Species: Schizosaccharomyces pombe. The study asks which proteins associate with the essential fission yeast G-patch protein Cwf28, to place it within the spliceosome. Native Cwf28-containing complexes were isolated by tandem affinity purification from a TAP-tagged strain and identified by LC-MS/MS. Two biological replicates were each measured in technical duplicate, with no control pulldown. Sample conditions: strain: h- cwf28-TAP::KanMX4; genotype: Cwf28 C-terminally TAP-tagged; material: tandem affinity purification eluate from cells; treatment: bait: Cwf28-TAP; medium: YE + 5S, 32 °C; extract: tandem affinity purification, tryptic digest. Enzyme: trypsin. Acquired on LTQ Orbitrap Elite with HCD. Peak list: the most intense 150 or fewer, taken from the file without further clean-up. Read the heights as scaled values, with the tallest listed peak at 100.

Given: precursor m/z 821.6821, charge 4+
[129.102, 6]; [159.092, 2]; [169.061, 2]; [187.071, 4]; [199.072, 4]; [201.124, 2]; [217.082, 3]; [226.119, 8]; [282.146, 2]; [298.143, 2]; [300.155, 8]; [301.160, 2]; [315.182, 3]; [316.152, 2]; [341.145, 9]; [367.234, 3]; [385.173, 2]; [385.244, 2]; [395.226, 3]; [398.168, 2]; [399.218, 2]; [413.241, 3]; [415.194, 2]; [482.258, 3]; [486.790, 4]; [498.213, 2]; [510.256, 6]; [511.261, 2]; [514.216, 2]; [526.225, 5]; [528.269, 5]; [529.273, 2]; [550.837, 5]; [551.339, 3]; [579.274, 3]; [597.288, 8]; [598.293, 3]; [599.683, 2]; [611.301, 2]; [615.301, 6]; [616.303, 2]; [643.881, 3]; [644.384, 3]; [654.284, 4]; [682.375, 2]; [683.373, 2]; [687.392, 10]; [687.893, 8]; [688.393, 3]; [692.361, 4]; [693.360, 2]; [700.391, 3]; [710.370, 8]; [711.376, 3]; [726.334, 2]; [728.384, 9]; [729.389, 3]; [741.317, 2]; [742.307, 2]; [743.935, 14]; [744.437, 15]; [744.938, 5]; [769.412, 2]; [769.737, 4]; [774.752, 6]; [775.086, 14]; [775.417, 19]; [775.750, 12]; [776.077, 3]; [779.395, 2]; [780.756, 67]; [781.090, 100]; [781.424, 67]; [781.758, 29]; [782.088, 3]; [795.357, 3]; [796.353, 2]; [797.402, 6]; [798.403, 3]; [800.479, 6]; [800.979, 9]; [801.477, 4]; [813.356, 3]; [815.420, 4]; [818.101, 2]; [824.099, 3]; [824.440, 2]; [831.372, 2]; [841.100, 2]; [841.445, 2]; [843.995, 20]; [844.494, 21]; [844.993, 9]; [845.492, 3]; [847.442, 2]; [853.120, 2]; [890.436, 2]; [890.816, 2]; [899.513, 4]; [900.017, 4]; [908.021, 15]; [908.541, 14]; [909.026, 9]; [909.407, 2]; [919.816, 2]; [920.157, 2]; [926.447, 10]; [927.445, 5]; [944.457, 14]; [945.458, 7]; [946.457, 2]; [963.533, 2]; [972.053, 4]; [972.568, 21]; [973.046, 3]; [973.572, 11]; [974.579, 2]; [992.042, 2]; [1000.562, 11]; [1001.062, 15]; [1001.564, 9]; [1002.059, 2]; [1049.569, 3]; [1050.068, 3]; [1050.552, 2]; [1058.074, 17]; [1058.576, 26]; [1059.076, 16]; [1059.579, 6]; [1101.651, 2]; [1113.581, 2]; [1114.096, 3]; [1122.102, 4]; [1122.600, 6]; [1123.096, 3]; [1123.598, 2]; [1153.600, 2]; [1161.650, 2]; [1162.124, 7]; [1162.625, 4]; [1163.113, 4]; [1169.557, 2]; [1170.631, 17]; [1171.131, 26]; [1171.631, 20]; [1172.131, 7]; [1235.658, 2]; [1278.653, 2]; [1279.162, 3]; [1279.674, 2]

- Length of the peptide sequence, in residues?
  The peptide is 31 residues long.

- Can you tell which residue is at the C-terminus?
  That is lysine (K).

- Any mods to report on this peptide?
  Nope.

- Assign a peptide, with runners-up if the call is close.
  EGLLDSISEPQDGQQSLLSWKPSGSVLATIK [99%]

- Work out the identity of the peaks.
  129.102 (y1-H2O) | 159.092 (W immonium) | 169.061 (b2-H2O) | 187.071 (b2) | 199.072 (int(SE-H2O)) | 201.124 (int(SI)) | 217.082 (int(SE)) | 226.119 (int(PQ)) | 282.146 (b3-H2O) | 300.155 (b3) | 301.160 (b3 iso1) | 315.182 (int(WK)) | 316.152 (int(LDS)) | 341.145 (int(PQD)) | 385.244 (a4) | 395.226 (b4-H2O) | 398.168 (int(PQDG)) | 413.241 (b4) | 486.790 (y10^2+) | 510.256 (b5-H2O) | 511.261 (b5-H2O iso1) | 526.225 (int(PQDGQ)) | 528.269 (b5) | 529.273 (b5 iso1) | 550.837 (y11^2+) | 551.339 (y11^2+ iso1) | 597.288 (b6-H2O) | 598.293 (b6-H2O iso1) | 615.301 (b6) | 616.303 (b6 iso1) | 643.881 (y12^2+) | 644.384 (y12^2+ iso1) | 654.284 (int(PQDGQQ)) | 687.392 (y13^2+) | 687.893 (y13^2+ iso1) | 688.393 (y13^2+ iso2) | 700.391 (a7) | 710.370 (b7-H2O) | 711.376 (b7-H2O iso1) | 728.384 (b7) | 729.389 (b7 iso1) | 743.935 (y14^2+) | 744.437 (y14^2+ iso1) | 744.938 (y14^2+ iso2) | 780.756 (y22^3+) | 781.090 (y22^3+ iso1) | 781.424 (y22^3+ iso2) | 781.758 (y22^3+ iso3) | 797.402 (b8-H2O) | 798.403 (b8-H2O iso1) | 800.479 (y15^2+) | 800.979 (y15^2+ iso1) | 801.477 (y15^2+ iso2) | 815.420 (b8) | 843.995 (y16^2+) | 844.494 (y16^2+ iso1) | 844.993 (y16^2+ iso2) | 845.492 (y16^2+ iso3) | 899.513 (y17-NH3^2+) | 900.017 (y17-NH3^2+ iso1) | 908.021 (y17^2+) | 926.447 (b9-H2O) | 927.445 (b9-H2O iso1) | 944.457 (b9) | 945.458 (b9 iso1) | 946.457 (b9 iso2) | 963.533 (y18-NH3^2+) | 972.053 (y18^2+) | 972.568 (y10) | 973.572 (y10 iso1) | 974.579 (y10 iso2) | 992.042 (y19-NH3^2+) | 1000.562 (y19^2+) | 1001.062 (y19^2+ iso1) | 1001.564 (y19^2+ iso2) | 1002.059 (y19^2+ iso3) | 1049.569 (y20-NH3^2+) | 1050.068 (y20-NH3^2+ iso1) | 1058.074 (y20^2+) | 1058.576 (y20^2+ iso1) | 1059.076 (y20^2+ iso2) | 1059.579 (y20^2+ iso3) | 1113.581 (y21-NH3^2+) | 1122.102 (y21^2+) | 1122.600 (y21^2+ iso1) | 1123.096 (y21^2+ iso2) | 1123.598 (y21^2+ iso3) | 1162.124 (y22-NH3^2+) | 1162.625 (y22-NH3^2+ iso1) | 1169.557 (b11) | 1170.631 (y22^2+) | 1171.131 (y22^2+ iso1) | 1171.631 (y22^2+ iso2) | 1172.131 (y22^2+ iso3) | 1278.653 (y24^2+) | 1279.162 (y24^2+ iso1) | 1279.674 (y24^2+ iso2)

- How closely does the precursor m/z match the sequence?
  The error is +0.3 ppm relative to the theoretical m/z of 821.6819.

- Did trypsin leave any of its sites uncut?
  None present.

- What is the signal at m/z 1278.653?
  m/z 1278.653, ion y24^2+, the last 24 residues (SEPQDGQQSLLSWKPSGSVLATIK), charge 2+.